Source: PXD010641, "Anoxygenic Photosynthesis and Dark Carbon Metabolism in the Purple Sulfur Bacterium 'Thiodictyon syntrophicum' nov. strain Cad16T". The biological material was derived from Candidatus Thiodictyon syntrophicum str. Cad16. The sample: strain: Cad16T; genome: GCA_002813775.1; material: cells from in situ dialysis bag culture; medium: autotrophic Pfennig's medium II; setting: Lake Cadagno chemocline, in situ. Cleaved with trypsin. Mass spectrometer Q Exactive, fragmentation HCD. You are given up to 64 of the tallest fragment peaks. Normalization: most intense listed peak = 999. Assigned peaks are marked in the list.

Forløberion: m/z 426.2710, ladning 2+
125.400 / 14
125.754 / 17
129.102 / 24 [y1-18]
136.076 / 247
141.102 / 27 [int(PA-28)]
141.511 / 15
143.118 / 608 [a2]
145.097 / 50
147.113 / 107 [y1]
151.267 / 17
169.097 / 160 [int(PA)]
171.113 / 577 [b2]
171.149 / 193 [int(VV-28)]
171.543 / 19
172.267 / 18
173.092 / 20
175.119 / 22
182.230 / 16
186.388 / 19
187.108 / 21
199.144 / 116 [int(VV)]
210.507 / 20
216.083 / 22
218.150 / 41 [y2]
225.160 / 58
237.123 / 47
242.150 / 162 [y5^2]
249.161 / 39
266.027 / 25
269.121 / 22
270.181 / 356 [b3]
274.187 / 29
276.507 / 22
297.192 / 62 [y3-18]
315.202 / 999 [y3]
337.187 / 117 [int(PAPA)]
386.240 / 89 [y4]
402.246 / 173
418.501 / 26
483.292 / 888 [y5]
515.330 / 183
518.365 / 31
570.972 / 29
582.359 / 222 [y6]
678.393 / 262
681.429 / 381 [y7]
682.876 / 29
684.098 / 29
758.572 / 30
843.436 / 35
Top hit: AVVVPAPAK, confident
Mods: none; Precursor error: -0.2 ppm; Intensity explained: 76%; Bond coverage: 7 of 8; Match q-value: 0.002; Protein match: Antenna complex alpha/beta subunit domain-containing protein (THSYN_31120, A0A2K8UJJ5); Residues: 108-116; Organism: Candidatus Thiodictyon; Measured neutral mass: 850.527 Da; Cleavage: one end was not made by the enzyme; Stretches of unproven order: A1-V2